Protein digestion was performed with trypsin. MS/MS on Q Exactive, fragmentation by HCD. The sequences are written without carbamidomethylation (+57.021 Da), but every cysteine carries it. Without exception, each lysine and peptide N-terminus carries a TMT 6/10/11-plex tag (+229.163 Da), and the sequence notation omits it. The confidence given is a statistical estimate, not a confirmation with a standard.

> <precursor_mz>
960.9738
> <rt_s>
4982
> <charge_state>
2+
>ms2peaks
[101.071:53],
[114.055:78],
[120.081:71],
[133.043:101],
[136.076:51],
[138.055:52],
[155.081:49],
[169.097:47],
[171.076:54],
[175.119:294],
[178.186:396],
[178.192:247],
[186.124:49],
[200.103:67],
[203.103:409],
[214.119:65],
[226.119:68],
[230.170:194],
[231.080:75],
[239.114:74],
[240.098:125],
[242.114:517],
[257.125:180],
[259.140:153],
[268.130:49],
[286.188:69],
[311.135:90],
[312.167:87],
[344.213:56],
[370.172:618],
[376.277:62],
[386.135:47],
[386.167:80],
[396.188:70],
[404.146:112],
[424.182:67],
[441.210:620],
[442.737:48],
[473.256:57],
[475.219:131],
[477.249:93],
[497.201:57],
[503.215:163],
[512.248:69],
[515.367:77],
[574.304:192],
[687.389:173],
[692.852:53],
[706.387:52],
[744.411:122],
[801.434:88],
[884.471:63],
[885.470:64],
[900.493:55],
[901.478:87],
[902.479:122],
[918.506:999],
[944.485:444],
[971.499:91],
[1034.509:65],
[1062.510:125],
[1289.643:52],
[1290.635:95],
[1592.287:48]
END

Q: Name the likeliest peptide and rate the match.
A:
* NETLGGTCLNVGCIPS (near certain, 99%)

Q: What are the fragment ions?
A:
133.043 imm C(cam)
203.103 y2
230.170 tag ion
344.213 b1
473.256 b2
574.304 b3
687.389 b4
744.411 b5
801.434 b6
884.471 b7-H2O
885.470 b7-H2O M+1
902.479 b7
1034.509 a8
1062.510 b8
1289.643 b10

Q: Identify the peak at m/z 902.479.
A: The peak at m/z 902.479 is assigned to b7, which represents the first 7 residues (NETLGGT), charge 1+.

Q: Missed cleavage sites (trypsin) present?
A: The peptide contains none.